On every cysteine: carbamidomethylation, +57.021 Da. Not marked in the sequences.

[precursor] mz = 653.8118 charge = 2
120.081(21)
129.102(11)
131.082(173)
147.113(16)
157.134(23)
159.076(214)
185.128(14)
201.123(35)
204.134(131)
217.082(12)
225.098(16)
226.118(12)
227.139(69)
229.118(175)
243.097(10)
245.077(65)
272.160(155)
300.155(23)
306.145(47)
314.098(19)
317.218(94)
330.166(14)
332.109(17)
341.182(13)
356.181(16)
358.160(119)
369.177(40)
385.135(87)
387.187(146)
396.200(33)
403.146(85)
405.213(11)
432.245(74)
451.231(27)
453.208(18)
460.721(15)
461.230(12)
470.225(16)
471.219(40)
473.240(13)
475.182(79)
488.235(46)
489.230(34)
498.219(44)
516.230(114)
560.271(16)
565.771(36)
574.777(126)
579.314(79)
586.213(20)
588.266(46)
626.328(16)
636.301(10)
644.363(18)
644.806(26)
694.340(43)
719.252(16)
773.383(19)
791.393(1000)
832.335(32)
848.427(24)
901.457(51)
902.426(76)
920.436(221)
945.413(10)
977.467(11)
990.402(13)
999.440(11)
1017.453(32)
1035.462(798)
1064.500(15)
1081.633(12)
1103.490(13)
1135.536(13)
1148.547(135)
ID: SAIDEPDFDIGK
Chance of being right: 0.99
Theoretical neutral mass: 1305.6089 Da; Matched intensity: 84%; Order not shown by the fragments: S1-A2
Fragment matches: 120.08 [immonium F], 129.10 [y1-H2O], 131.08 [a2], 147.11 [y1], 157.13 [internal AI-CO], 159.08 [b2], 185.13 [internal AI], 201.12 [internal ID-CO], 204.13 [y2], 217.08 [internal DE-CO], 229.12 [internal ID], 245.08 [internal DE], 272.16 [b3], 300.16 [internal AID], 317.22 [y3], 358.16 [internal IDE], 369.18 [b4-H2O], 387.19 [b4], 396.20 [y7^2+], 432.25 [y4], 460.72 [y8^2+], 475.18 [internal PDFD], 488.24 [a5], 498.22 [b5-H2O], 516.23 [b5], 565.77 [y10-H2O^2+], 574.78 [y10^2+], 579.31 [y5], 588.27 [internal PDFDI], 644.81 [precursor-H2O^2+], 694.34 [y6], 773.38 [y7-H2O], 791.39 [y7], 902.43 [y8-H2O], 920.44 [y8], 990.40 [b9], 1017.45 [y9-H2O], 1035.46 [y9], 1103.49 [b10], 1148.55 [y10]

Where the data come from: Conditions of this sample: run type: standard. The technique used to fragment the peptides was HCD. The sample consists of synthetic peptides.